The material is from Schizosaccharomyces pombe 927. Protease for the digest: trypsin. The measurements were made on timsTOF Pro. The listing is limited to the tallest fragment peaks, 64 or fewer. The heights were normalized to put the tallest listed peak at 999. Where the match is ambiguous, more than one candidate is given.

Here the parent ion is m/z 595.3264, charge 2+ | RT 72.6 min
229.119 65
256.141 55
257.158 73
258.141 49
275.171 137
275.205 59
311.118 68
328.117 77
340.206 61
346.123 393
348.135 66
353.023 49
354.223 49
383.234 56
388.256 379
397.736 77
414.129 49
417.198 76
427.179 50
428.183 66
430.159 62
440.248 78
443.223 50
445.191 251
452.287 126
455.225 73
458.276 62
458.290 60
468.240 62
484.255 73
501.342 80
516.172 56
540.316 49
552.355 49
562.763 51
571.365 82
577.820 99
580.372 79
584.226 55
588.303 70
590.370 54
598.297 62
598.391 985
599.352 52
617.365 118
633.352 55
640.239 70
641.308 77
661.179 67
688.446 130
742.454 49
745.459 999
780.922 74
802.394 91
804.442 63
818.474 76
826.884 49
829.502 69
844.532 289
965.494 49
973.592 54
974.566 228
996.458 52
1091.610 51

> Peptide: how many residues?
A total of 10 residues.

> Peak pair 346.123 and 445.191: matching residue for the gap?
That is a gap of 99.068, so it matches valine (V) (residue mass 99.068).

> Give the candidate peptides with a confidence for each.
TDEVFPILQK
Chance of being right: 99%

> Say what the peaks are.
m/z 275.171: y2
m/z 388.256: y3
m/z 501.342: y4
m/z 598.391: y5
m/z 745.459: y6
m/z 844.532: y7
m/z 346.123: b3
m/z 445.191: b4
m/z 802.394: b7
m/z 258.141: y2-17
m/z 328.117: b3-18
m/z 427.179: b4-18
m/z 417.198: a4
m/z 229.119: internal EV
m/z 452.287: internal PILQ